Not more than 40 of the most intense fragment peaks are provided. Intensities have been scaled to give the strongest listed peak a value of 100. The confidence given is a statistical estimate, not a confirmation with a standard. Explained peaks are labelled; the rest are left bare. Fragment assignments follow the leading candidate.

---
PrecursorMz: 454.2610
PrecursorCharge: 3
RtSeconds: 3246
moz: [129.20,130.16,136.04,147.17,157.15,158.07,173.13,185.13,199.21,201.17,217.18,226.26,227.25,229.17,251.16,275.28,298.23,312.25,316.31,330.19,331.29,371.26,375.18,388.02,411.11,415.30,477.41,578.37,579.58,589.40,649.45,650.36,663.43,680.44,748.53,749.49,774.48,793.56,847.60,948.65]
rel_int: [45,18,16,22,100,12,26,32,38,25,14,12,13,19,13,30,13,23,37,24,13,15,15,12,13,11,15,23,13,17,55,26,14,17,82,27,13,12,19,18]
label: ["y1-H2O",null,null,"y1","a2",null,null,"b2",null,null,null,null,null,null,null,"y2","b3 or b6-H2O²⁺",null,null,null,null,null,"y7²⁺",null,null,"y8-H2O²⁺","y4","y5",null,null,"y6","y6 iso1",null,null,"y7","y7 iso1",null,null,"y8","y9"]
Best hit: ALLDTVVATSDKK
Confidence: almost certain
Modifications: none; Monoisotopic mass: 1359.7609 Da; Precursor error: +0.2 ppm; Explained intensity: 55%; Backbone bonds with an ion: 9 of 12; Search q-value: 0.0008; Precursor neutral mass: 1359.761 Da; Stretches of unproven order: A1-L2, L3-D4, S10-D11

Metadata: Peptides were produced with trypsin as the protease. Precursors were fragmented using HCD; instrument: Orbitrap Fusion. Low-resolution MS/MS; allow 0.5 m/z on fragment masses.